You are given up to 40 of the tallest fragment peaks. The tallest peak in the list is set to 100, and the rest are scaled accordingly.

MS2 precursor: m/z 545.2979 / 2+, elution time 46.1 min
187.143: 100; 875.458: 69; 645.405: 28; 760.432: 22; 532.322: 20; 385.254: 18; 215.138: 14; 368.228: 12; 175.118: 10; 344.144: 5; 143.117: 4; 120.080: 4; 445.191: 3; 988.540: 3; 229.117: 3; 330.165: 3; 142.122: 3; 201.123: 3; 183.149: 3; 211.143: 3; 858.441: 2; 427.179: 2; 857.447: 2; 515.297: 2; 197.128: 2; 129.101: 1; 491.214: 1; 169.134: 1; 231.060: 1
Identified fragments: a2 = 187.143 | y7 = 875.458 | y5 = 645.405 | y6 = 760.432 | y4 = 532.322 | y3 = 385.254 | b2 = 215.138 | y3-NH3 = 368.228 | y1 = 175.118 | int. LDD = 344.144 | F immonium = 120.080 | b4 = 445.191 | y8 = 988.540 | int. LD = 229.117 | b3 = 330.165 | int. LD-CO = 201.123 | int. PL-CO = 183.149 | int. PL = 211.143 | b4-H2O = 427.179 | y7-H2O = 857.447 | y4-NH3 = 515.297 | b2-H2O = 197.128 | int. DDLF = 491.214 | int. DD = 231.060
Call: TLDDLFPLR (confidence 99%)
PTMs: none
Precursor error: -4.9 ppm
Cleavages seen: 7 of 8
Species: Homo sapiens
Measured neutral mass: 1088.581 Da

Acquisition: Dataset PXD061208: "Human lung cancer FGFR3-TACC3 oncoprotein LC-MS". The sample was sourced from Homo sapiens. Recorded for this sample: strain: A549; material: cell lysate immunoprecipitate; genotype: FGFR3 overexpression; extract: anti-FLAG immunoprecipitation. Protease used: trypsin. Instrument: Orbitrap Exploris 480; fragmentation: HCD.